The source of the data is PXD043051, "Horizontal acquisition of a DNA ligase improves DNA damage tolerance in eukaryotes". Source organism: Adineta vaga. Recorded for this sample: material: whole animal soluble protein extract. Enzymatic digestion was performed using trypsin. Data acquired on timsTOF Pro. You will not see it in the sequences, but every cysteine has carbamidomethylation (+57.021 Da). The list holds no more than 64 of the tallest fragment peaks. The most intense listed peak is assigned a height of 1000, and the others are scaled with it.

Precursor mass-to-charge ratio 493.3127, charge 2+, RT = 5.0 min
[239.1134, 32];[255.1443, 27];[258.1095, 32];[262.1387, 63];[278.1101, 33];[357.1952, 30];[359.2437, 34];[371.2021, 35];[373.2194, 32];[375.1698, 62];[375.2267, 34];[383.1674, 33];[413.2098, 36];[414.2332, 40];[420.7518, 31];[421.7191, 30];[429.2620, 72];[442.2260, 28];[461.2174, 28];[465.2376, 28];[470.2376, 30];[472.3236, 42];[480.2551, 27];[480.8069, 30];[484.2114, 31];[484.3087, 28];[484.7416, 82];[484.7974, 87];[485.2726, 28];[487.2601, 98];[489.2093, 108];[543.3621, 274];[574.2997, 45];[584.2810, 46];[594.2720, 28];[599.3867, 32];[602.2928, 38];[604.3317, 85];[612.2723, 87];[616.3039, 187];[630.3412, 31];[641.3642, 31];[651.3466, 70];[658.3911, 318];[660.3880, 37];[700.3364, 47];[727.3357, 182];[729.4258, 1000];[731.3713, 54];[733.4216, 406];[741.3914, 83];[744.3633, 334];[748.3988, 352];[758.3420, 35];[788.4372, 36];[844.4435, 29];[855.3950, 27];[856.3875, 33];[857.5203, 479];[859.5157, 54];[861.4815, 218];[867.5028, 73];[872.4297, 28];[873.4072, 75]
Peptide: KKADALAIR
Chance of being right: 95%
Chemical formula: C43H80N14O12; Monoisotopic mass: 984.6080 Da; Precursor error: +2.9 ppm; Explained intensity: 39%; Bond coverage: 6 of 8
Peak annotations: 729.4258 -> y7 | 857.5203 -> y8 | 658.3911 -> y6 | 543.3621 -> y5 | 484.7974 -> parent-NH3²⁺ | 429.2620 -> y8²⁺ | 472.3236 -> y4 | 359.2437 -> y3 | 258.1095 -> internal-ADA | 420.7518 -> y8-NH3²⁺ | 641.3642 -> y6-NH3 | 484.3087 -> parent-H2O²⁺